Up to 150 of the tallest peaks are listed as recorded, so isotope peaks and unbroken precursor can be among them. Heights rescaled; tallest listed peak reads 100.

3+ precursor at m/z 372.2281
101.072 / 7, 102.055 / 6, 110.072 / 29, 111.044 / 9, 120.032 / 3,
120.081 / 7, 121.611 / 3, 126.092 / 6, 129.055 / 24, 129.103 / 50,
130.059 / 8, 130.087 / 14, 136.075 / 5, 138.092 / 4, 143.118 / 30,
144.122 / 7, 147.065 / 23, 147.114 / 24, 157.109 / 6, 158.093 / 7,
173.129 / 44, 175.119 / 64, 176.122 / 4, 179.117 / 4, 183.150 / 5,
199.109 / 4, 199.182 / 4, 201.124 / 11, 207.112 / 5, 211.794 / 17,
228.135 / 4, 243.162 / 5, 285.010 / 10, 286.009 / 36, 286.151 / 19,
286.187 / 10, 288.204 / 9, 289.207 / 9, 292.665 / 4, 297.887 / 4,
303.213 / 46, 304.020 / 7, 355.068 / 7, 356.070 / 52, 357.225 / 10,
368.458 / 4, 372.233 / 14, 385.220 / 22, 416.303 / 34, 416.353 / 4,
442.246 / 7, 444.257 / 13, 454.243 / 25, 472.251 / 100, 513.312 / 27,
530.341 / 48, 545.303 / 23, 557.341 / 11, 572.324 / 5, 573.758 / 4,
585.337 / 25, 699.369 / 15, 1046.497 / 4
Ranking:
1. REVSLNIKR (0.99)
Calculated mass: 1113.6618 Da
Matched intensity: 51%
Backbone bonds with an ion: 7 of 8
Neutral mass: 1113.662 Da
Residues the ladder does not order: R1-E2
Explained peaks: 175.119 = y1+ | 303.213 = y2+ | 416.303 = y3+ | 530.341 = y4+ | 286.151 = b2+ | 385.220 = b3+ | 472.251 = b4+ | 585.337 = b5+ | 157.109 = y1-H2O+ | 158.093 = y1-NH3+ | 286.187 = y2-NH3+ | 513.312 = y4-NH3+ | 454.243 = b4-H2O+ | 357.225 = a3+ | 444.257 = a4+ | 557.341 = a5+ | 173.129 = SL-CO internal | 201.124 = SL internal | 228.135 = LN internal | 102.055 = E immonium | 176.122 = y1+ isotope

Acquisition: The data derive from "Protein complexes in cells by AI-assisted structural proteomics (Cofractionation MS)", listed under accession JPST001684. The sample under study is from Bacillus subtilis subsp. subtilis str. 168. Protease used: trypsin. The data come from Q Exactive.